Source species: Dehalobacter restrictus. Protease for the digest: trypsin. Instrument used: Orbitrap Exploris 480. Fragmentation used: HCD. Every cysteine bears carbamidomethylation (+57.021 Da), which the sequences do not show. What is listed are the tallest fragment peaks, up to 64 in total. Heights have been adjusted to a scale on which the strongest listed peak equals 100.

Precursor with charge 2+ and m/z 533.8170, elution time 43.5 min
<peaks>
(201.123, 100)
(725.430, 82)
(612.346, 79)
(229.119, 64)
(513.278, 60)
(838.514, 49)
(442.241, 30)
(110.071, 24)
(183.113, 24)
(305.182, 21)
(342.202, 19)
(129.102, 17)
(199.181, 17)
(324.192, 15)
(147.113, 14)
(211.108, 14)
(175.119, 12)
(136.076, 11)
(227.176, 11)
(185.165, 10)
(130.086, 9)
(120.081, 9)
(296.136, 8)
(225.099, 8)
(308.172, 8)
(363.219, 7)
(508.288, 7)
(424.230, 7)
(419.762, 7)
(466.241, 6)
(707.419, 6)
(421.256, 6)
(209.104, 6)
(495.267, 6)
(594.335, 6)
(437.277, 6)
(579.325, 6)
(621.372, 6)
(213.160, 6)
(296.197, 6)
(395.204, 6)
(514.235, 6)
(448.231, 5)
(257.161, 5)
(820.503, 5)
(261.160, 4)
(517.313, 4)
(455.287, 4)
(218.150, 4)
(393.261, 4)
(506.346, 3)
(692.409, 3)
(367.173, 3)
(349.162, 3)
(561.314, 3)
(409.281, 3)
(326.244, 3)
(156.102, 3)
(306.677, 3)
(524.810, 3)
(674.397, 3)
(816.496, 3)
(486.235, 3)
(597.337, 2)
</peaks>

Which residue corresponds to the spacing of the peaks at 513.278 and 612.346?
Observed 99.068, residue mass 99.068, matched to valine (V).

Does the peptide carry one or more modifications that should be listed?
No.

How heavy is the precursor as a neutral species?
Computed: 1065.619 Da. Method: (m/z − 1.00728) × 2.

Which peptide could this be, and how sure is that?
- EVILVAHSAK - 99%

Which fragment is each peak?
110.07: imm. H
129.10: y1-H2O+
130.09: y1-NH3+
147.11: y1+
185.17: int(VI-CO)
199.18: int(IL-CO)
201.12: a2+
209.10: int(AH)
211.11: b2-H2O+
213.16: int(VI)
218.15: y2+
225.10: int(HS)
227.18: int(IL)
229.12: b2+
296.14: int(AHS)
305.18: y3+
306.68: y6++
308.17: int(VAH)
324.19: b3-H2O+
326.24: int(VIL)
342.20: b3+
363.22: y7++
367.17: int(AHSA)
395.20: int(VAHS)
419.76: y8++
421.26: int(LVAH)
424.23: y4-H2O+
437.28: b4-H2O+
442.24: y4+
455.29: b4+
495.27: y5-H2O+
513.28: y5+
524.81: p-H2O++
594.34: y6-H2O+
612.35: y6+
707.42: y7-H2O+
725.43: y7+
820.50: y8-H2O+
838.51: y8+

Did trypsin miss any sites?
Missed sites: 0.

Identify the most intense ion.
The peak at m/z 201.123 is a2+: the first 2 residues (EV), charge 1+, minus CO.

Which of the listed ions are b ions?
b2, b3 and b4.